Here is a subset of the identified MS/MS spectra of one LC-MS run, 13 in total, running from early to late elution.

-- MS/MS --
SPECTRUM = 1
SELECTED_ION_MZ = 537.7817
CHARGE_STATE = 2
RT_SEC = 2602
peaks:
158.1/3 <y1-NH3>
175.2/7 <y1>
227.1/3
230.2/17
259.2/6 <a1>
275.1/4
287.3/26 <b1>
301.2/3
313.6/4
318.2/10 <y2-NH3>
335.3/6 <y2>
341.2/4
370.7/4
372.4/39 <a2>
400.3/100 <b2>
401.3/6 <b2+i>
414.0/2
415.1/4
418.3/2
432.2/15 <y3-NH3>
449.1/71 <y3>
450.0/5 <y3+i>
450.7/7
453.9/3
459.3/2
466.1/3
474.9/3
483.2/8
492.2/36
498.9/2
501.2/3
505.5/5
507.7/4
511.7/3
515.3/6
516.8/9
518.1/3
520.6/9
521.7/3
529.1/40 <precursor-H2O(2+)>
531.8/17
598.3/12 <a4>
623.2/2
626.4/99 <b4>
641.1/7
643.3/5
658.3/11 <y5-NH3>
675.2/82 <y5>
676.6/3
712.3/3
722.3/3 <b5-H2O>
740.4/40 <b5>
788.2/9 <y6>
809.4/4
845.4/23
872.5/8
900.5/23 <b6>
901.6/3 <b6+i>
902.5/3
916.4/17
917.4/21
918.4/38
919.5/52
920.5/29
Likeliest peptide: (tmt)-GLPENC(cam)R
Probability: 0.98
Intensity explained: 62%

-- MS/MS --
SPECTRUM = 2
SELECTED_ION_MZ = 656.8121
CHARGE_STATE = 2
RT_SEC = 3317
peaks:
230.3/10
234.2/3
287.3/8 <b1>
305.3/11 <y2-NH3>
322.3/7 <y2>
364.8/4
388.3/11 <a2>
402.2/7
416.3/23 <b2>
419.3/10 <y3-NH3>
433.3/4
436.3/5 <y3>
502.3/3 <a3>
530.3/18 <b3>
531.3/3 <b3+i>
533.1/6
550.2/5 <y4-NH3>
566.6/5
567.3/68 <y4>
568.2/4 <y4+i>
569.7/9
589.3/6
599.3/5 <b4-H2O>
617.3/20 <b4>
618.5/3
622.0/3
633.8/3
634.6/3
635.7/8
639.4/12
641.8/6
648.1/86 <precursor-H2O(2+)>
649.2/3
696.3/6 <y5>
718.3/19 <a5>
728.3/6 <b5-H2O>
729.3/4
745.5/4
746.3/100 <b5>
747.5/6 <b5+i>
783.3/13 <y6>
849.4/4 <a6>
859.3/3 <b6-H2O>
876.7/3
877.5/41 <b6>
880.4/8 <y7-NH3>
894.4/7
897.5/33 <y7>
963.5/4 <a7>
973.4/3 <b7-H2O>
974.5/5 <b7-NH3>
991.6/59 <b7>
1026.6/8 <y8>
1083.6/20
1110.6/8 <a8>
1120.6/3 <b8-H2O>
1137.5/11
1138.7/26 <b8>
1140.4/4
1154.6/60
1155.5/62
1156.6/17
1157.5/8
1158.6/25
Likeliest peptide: (tmt)-GENSEMNFR
Probability: 0.99
Intensity explained: 67%

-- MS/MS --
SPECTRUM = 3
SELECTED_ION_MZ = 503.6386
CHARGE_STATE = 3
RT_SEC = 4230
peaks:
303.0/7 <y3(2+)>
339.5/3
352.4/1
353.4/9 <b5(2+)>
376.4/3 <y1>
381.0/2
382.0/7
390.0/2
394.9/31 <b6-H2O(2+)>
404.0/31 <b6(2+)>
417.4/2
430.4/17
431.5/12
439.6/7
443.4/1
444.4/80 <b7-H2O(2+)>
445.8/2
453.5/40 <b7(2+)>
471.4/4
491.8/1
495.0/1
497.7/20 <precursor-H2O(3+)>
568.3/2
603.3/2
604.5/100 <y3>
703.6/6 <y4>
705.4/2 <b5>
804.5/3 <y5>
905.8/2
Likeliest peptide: (tmt)-LGAPHTVPMK(tmt)
Probability: 0.99
Intensity explained: 83%

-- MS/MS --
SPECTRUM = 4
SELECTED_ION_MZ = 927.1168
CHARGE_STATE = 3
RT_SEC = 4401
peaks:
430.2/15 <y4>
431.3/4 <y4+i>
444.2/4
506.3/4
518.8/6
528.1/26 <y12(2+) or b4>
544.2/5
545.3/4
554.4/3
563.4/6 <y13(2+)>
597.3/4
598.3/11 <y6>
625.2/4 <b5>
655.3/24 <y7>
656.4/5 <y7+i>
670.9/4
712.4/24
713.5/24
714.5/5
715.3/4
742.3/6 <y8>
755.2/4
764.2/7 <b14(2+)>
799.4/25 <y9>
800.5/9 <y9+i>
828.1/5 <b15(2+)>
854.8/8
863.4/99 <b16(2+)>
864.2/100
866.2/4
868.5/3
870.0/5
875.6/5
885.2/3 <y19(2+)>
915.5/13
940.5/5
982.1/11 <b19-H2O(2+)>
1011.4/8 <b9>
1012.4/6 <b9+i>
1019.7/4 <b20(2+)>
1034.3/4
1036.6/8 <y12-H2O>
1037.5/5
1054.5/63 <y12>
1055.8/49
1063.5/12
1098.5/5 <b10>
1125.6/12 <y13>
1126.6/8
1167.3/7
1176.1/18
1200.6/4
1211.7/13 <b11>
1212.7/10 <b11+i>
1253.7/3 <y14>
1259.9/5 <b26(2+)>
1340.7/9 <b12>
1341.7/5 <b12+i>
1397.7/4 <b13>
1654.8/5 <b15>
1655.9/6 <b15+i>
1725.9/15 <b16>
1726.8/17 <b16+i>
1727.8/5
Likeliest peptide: (tmt)-SGPGPEGEASIEGEQAPSAGSGPAPASR
Probability: 0.99
Intensity explained: 57%

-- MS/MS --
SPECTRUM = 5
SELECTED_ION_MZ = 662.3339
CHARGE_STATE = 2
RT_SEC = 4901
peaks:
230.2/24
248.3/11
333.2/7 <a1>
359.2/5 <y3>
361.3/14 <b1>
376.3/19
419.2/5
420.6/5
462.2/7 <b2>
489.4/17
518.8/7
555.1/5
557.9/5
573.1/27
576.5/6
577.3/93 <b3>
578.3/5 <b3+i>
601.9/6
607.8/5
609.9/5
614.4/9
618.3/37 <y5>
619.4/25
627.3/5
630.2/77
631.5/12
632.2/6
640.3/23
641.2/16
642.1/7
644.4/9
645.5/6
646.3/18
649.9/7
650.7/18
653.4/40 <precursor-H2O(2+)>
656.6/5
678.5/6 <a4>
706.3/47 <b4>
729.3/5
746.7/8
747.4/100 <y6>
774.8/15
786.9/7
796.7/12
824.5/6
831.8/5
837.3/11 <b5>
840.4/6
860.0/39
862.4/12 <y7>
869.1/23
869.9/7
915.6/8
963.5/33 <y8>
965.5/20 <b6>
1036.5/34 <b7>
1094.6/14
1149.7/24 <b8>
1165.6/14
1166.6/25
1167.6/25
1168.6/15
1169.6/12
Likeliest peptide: (tmt)-MTDEMQALR
Probability: 0.99
Intensity explained: 44%

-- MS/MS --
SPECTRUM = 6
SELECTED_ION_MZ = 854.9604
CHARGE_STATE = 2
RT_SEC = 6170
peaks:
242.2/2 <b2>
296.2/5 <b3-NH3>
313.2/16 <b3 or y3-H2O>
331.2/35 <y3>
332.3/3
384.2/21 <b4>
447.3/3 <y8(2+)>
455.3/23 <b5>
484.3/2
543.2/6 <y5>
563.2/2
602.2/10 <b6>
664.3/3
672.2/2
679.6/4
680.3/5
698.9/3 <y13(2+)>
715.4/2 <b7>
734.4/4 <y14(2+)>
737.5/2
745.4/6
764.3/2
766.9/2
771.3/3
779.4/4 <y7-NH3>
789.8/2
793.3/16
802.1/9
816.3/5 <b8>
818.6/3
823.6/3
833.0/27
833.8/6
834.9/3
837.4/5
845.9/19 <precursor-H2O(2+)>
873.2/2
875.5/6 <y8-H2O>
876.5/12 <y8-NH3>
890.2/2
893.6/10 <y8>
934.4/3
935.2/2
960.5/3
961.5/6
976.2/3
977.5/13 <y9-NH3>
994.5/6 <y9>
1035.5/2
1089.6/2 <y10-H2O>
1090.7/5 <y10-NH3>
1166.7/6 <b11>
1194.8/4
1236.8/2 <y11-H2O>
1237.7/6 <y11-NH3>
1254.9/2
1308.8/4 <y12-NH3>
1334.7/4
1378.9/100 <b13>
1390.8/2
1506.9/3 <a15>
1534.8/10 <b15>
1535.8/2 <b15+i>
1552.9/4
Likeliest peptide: (ac)-AQAAAFITPPRPDGVR
Probability: 0.99
Intensity explained: 70%

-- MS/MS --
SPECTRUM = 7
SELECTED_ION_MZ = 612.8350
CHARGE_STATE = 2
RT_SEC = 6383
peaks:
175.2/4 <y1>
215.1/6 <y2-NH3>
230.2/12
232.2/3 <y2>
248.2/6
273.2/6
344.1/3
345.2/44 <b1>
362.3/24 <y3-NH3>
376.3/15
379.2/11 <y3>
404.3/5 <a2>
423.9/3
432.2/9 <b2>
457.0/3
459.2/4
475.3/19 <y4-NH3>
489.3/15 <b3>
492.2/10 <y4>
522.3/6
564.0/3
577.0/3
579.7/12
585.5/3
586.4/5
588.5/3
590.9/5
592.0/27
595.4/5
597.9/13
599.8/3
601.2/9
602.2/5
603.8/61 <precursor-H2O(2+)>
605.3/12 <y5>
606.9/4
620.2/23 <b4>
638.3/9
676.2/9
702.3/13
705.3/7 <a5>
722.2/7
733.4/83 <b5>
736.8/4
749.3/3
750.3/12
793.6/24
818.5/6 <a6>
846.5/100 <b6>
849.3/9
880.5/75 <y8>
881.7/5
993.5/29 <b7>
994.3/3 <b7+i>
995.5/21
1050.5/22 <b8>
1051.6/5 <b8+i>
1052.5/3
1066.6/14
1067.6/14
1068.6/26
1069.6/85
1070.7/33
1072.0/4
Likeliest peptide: (tmt)-DSGMLLFGR
Probability: 0.99
Intensity explained: 56%

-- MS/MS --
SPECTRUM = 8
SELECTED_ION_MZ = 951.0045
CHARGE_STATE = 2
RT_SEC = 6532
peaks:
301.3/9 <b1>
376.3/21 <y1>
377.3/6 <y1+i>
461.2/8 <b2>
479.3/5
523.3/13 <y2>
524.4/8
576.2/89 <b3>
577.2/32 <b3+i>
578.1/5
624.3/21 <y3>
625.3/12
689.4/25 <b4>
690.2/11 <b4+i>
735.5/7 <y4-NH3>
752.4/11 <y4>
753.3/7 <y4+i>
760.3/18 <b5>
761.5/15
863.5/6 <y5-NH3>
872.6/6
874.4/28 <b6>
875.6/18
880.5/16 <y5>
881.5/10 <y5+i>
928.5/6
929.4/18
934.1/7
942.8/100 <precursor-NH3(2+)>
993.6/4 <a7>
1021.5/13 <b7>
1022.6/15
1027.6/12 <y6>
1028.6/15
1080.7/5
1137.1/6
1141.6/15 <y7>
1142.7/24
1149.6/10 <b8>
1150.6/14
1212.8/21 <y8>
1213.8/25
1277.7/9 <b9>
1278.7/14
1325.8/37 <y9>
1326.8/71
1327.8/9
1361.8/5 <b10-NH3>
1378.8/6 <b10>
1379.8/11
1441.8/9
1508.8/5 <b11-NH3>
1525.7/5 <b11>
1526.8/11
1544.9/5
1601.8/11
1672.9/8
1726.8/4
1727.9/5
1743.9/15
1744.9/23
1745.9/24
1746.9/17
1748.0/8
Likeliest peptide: (tmt)-AC(cam)DLANFQQTFK(tmt)
Probability: 0.99
Intensity explained: 56%

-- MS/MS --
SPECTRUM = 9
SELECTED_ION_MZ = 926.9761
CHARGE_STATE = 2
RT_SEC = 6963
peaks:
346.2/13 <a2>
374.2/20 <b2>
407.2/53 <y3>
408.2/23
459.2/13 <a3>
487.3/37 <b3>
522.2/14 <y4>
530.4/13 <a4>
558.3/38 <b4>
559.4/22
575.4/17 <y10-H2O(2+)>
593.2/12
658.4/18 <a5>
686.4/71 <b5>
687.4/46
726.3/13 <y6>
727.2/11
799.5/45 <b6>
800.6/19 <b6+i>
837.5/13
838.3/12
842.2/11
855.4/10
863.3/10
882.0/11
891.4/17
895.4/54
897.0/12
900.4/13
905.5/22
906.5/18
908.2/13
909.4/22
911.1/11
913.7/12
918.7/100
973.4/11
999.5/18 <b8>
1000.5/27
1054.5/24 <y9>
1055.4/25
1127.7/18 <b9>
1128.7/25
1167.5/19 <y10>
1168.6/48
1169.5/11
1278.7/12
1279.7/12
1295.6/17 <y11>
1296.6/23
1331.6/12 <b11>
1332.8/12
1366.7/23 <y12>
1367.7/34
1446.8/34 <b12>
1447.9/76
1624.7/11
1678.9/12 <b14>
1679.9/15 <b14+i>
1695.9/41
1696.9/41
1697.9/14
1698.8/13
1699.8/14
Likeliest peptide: (tmt)-GSLAQLEAQGFDMTR
Probability: 0.99
Intensity explained: 38%

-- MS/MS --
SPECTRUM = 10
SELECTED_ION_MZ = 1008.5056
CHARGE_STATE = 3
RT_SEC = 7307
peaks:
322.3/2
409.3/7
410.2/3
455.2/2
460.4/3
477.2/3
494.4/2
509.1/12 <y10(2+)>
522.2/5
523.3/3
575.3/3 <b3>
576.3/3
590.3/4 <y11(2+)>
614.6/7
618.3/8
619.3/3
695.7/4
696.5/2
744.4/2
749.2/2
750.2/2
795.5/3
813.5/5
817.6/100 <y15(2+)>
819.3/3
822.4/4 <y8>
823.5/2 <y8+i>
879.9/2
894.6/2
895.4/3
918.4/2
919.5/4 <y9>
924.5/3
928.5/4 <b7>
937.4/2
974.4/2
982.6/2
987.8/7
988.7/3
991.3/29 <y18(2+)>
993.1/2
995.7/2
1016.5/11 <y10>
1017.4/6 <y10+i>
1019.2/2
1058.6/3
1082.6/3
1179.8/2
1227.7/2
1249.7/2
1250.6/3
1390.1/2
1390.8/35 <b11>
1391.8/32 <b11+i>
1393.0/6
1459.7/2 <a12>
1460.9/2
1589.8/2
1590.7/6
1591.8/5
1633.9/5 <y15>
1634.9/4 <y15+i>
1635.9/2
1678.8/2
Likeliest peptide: (tmt)-FPTPAGQNQGYPPPYYPPPPPAPGMR
Probability: 0.90
Intensity explained: 63%

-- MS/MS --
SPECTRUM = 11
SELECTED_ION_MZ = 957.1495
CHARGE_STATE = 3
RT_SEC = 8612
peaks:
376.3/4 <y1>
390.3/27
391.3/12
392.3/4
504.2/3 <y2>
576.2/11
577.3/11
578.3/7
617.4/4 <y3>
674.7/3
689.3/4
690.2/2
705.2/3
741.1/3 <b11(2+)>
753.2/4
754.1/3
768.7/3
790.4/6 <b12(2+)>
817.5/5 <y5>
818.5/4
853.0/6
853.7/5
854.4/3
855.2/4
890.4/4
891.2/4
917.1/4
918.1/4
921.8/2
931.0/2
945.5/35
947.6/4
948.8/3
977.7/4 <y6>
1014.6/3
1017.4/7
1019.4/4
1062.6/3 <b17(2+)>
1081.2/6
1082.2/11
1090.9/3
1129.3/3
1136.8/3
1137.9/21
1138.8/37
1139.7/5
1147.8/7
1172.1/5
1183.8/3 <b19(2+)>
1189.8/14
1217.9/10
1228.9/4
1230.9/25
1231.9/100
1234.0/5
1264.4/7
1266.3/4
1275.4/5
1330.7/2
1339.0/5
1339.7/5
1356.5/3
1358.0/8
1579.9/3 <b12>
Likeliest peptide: (tmt)-TYSNYTESYAAVEALC(cam)AELQK(tmt)
Probability: 0.90
Intensity explained: 7%

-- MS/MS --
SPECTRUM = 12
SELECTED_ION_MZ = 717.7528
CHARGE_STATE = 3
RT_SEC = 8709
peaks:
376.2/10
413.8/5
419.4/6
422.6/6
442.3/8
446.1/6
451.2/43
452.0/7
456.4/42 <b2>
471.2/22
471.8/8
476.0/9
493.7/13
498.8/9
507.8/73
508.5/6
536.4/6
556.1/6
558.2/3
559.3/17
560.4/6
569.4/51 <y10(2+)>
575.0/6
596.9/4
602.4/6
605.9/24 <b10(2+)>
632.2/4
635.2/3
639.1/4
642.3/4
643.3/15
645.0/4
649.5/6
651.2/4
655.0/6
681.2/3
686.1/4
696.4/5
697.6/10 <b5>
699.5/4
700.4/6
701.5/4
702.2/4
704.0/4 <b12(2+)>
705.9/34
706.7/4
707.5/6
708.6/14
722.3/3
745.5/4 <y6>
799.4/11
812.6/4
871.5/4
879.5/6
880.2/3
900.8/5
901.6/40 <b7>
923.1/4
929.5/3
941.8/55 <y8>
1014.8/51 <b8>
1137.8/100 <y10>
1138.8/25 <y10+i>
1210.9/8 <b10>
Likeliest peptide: (tmt)-LIPSGM(ox)GLPVPVIETINR
Probability: 0.90
Intensity explained: 47%

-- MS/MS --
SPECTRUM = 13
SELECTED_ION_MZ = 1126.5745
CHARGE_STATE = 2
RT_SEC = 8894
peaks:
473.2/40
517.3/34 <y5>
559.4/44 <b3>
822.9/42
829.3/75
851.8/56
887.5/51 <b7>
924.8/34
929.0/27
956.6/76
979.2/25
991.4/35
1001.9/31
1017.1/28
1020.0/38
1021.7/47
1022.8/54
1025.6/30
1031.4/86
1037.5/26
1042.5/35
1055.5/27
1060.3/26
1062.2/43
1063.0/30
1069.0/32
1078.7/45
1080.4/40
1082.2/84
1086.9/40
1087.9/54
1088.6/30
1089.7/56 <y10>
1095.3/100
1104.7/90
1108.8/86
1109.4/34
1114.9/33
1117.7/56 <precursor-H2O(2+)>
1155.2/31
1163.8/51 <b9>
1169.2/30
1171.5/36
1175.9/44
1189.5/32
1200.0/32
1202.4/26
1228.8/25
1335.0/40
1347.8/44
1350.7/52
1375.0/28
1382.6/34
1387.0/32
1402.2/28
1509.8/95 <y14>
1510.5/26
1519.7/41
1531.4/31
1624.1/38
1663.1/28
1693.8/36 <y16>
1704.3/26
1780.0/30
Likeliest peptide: (tmt)-TLDALGSFELGTWDEGGVR
Probability: 0.90
Intensity explained: 15%

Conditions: Species of origin: Paratrimastix pyriformis. Recorded for this sample: material: cells; tmt channels: differential centrifugation subcellular fractions (LOPIT). The protease used was trypsin. Fragmentation was carried out by CID, with Orbitrap Fusion as the instrument. Expect fragment mass errors of up to 0.5 m/z.